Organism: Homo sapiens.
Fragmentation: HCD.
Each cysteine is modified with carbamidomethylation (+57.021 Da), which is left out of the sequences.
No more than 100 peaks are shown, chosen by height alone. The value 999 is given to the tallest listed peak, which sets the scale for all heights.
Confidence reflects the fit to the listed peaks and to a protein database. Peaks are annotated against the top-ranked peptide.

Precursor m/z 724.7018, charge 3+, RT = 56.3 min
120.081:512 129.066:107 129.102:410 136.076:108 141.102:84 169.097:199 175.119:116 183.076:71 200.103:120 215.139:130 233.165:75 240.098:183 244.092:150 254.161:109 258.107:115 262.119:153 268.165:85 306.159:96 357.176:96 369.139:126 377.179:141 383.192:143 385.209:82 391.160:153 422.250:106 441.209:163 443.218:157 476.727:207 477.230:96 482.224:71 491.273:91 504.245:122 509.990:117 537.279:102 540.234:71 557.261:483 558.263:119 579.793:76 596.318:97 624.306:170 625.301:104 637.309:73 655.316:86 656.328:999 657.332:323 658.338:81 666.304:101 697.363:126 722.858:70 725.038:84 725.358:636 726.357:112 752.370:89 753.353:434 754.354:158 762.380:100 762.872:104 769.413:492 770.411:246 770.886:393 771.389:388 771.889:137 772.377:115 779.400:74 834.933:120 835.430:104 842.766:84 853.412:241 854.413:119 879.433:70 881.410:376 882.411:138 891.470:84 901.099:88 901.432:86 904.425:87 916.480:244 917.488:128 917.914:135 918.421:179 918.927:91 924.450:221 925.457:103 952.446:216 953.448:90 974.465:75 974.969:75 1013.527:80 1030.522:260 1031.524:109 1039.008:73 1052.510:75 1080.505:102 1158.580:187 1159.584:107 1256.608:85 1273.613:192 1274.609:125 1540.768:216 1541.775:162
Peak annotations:
120.081 → Imm-F
129.066 → internal-GA
141.102 → internal-PA-CO
169.097 → internal-PA
175.119 → y1
244.092 → internal-NE
262.119 → b2
268.165 → internal-PAV
306.159 → y2
357.176 → internal-NEL
383.192 → internal-PAVD
385.209 → y6++
391.160 → b3
443.218 → y3
504.245 → b4
540.234 → y4-NH3
557.261 → y4
558.263 → y4 isotope
579.793 → y10++
637.309 → y11++
656.328 → y5
657.332 → y5 isotope
658.338 → y5 2nd isotope
762.380 → y14-NH3++
769.413 → y6
770.411 → y6 isotope
770.886 → y14++
771.389 → y14++ isotope
771.889 → y14++ 2nd isotope
834.933 → y15++
835.430 → y15++ isotope
891.470 → y16++
916.480 → y7
917.488 → y7 isotope
1030.522 → y8
1031.524 → y8 isotope
1158.580 → y10
1159.584 → y10 isotope
1273.613 → y11
1274.609 → y11 isotope
1540.768 → y14
1541.775 → y14 isotope
Candidate: FNELKPAVDGANFIVNHMR, probability 99%
PTMs: none
Molecular formula: C97H150N28O27S
Calculated mass: 2171.0946 Da
Explained intensity: 51%
Backbone bonds with an ion: 14 of 18
Protein's organism: Homo sapiens